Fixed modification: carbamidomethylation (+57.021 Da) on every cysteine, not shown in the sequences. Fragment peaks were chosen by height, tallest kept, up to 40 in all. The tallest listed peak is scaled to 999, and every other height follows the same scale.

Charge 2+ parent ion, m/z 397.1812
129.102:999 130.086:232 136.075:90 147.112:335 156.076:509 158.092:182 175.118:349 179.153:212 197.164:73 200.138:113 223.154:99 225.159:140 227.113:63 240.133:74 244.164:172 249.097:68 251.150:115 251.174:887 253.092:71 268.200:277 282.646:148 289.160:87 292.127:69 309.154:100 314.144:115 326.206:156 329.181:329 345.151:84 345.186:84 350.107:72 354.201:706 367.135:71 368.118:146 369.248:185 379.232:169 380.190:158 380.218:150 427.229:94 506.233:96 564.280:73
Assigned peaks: {"156.076": "y1 +H", "227.113": "y2 +A", "314.144": "y3 +S", "427.229": "y4 +I", "282.646": "y5 2+ +H", "367.135": "b3 +NDH", "350.107": "b3-NH3"}
ID: NDHISAH
Conf.: 0.85
Runners-up: something unlisted - 0.15
Elemental formula: C32H48N12O12 | Monoisotopic mass: 792.3515 Da | Precursor mass error: -4.6 ppm | Share of listed intensity explained: 13% | Bond coverage: 5 of 6 | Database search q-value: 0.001 | From protein: Titin (Ttn, A2ASS6) | Location: 16226-16232 | Taxon: Mus musculus | Order not shown by the fragments: N1-D2

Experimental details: Species: Mus musculus. Cleavage enzyme: trypsin. Mass spectrometer Q Exactive HF, fragmentation HCD.